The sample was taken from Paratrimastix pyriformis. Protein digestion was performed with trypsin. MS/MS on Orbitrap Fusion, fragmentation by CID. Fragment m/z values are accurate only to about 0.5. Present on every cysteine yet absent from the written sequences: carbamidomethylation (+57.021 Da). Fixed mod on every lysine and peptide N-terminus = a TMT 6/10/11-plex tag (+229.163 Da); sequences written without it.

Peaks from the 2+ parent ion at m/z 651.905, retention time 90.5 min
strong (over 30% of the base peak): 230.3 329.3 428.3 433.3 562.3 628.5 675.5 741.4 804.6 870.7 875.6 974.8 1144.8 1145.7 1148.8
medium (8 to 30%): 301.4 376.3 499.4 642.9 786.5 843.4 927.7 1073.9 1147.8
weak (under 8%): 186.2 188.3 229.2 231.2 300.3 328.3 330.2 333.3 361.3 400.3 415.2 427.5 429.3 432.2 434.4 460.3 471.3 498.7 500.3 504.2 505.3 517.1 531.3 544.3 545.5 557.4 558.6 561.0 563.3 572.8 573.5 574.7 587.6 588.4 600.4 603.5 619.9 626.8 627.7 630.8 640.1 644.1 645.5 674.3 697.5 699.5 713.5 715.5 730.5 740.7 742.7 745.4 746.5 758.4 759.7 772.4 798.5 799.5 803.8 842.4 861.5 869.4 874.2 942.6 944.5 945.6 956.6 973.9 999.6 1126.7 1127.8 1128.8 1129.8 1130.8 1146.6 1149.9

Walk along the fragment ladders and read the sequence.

Precursor (2+) at m/z 651.905: neutral mass 1301.795 Da.

Reading the y ions from the C-terminus, with water plus a proton (19.018) as the start:
y1 376.3: +357.3 = K(+229.16)
y2 433.3: +57.0 = G
y3 562.3: +129.0 = E
y4 675.5: +113.2 = L/I
y5 804.6: +129.1 = E
y6 875.6: +71.0 = A
y7 974.8: +99.2 = V
Gap from the last y ion to MH+: 328.0 = V with the terminal +229.16

b ladder, read from the N-terminal end, beginning with a proton (1.007):
b1 329.3: +328.3 = V with the terminal +229.16
b2 428.3: +99.0 = V
b3 499.4: +71.1 = A
b4 628.5: +129.1 = E
b5 741.4: +112.9 = L/I
b6 870.7: +129.3 = E
b7 927.7: +57.0 = G
Last b -> MH+ - H2O (whole peptide): 357.1 = K(+229.16)

VVAELEGK, calculated mass 1301.796 Da, is the peptide that was matched. The steps do not tell L from I, so the letters chosen there are not shown by the ladders.

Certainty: near certain, 99%
Matched peaks:
- a1, 301.4
- b1, 329.3
- y1, 376.3
- a2, 400.3
- b2, 428.3
- b2 M+1, 429.3
- y2, 433.3
- y2 M+1, 434.4
- a3, 471.3
- b3, 499.4
- b3 M+1, 500.3
- y3-H2O, 544.3
- y3-H2O M+1, 545.5
- y3, 562.3
- y3 M+1, 563.3
- a4, 600.4
- b4, 628.5
- precursor-H2O²⁺, 642.9
- y4, 675.5
- a5, 713.5
- b5, 741.4
- y5-H2O, 786.5
- y5, 804.6
- b6, 870.7
- y6, 875.6
- b7, 927.7
- y7, 974.8